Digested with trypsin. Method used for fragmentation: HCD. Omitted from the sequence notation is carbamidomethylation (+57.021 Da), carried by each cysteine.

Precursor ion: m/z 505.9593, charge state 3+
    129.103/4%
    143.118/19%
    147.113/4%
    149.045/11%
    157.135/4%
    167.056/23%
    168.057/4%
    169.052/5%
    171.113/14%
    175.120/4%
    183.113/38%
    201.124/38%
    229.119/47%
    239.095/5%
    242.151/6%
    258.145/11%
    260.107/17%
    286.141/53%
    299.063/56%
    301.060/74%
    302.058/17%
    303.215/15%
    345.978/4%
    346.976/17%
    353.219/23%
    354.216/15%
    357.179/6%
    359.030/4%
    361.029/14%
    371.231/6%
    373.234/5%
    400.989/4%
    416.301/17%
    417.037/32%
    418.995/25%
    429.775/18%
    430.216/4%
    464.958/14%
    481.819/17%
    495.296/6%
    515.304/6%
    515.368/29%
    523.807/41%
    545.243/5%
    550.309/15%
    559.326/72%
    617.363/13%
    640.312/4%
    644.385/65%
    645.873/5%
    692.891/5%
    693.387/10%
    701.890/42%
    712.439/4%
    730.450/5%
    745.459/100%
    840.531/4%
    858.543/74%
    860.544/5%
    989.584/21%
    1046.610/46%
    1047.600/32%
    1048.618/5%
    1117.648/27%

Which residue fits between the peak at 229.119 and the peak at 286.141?
Gap of 57.022 observed, consistent with residue mass 57.021 for glycine (G).

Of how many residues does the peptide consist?
It contains 14 residues.

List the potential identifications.
LDGLAGMLTEVLRK - firm

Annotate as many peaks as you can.
147.113 (y(1) +K); 303.215 (y(2) +R); 416.301 (y(3) +L); 515.368 (y(4) +V); 745.459 (y(6) +TE); 373.234 (y(6)++); 858.543 (y(7) +L); 429.775 (y(7)++); 989.584 (y(8) +M); 495.296 (y(8)++); 1046.610 (y(9) +G); 523.807 (y(9)++); 1117.648 (y(10) +A); 559.326 (y(10)++); 644.385 (y(12)++ +GL); 701.890 (y(13)++ +D); 229.119 (b(2) +LD); 286.141 (b(3) +G); 129.103 (y(1)-H2O); 840.531 (y(7)-H2O); 692.891 (y(13)-H2O++); 640.312 (b(7)-H2O); 201.124 (a(2)); 258.145 (a(3)); 143.118 (int(GL-CO)); 171.113 (int(GL)); 242.151 (int(GLA)); 260.107 (int(AGM)); 357.179 (int(DGLA))

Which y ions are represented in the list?
y1, y2, y3, y4, y6, y7, y8, y9, y10, y12 and y13.